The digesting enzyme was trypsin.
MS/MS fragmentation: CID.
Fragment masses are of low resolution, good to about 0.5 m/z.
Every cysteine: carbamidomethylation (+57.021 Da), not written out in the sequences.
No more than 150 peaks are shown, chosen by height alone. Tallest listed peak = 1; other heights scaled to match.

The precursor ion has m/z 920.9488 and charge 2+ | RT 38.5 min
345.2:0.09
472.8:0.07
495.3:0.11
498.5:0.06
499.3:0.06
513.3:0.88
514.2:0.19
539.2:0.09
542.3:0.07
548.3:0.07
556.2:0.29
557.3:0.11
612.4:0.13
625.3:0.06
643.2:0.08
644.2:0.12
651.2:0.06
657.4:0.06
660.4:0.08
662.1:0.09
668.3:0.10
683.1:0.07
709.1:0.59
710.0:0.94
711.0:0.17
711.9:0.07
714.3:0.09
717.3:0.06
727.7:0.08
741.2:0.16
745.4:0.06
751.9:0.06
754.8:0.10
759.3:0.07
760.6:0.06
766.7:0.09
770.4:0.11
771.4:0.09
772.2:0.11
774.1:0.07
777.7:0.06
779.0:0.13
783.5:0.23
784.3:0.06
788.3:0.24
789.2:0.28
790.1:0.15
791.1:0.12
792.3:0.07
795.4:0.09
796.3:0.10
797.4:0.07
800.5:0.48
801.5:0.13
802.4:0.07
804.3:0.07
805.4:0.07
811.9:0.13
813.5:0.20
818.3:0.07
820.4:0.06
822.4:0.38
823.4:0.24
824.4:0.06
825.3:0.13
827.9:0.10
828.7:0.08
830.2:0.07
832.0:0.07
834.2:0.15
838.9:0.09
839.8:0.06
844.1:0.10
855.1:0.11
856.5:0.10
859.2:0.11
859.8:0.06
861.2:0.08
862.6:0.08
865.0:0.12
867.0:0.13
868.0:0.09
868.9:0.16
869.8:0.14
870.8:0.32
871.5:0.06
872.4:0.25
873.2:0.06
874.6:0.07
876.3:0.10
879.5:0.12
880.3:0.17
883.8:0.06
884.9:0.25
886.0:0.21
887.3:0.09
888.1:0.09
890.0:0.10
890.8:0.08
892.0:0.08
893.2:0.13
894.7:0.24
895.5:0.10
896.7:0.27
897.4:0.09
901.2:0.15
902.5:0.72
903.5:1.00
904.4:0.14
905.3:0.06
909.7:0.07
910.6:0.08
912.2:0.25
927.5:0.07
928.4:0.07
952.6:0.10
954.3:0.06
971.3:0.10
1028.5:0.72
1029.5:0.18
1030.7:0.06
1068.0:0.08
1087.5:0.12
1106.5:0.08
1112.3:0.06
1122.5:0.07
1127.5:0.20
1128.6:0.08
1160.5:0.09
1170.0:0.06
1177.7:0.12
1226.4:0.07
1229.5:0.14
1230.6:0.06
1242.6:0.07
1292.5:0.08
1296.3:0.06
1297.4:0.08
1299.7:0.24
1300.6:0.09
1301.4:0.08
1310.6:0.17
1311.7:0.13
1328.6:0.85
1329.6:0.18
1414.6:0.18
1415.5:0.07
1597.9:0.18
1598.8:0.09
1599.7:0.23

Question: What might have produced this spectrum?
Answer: LQGQDGDVTGEEVPATPK
Assignment confidence: 99%

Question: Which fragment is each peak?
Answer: 345.2: y3; 495.3: y5-H2O; 513.3: y5; 514.2: y5 iso1; 542.3: b5; 612.4: y6; 714.3: b7; 795.4: b8-H2O; 796.3: b8-NH3; 800.5: y16++; 897.4: b9-NH3; 912.2: p-H2O++; 927.5: y9; 1028.5: y10; 1029.5: y10 iso1; 1127.5: y11; 1128.6: y11 iso1; 1229.5: b12; 1230.6: b12 iso1; 1242.6: y12; 1299.7: y13; 1300.6: y13 iso1; 1310.6: b13-H2O; 1311.7: b13-H2O iso1; 1328.6: b13; 1329.6: b13 iso1; 1414.6: y14; 1415.5: y14 iso1; 1597.9: b16; 1598.8: b16 iso1; 1599.7: y16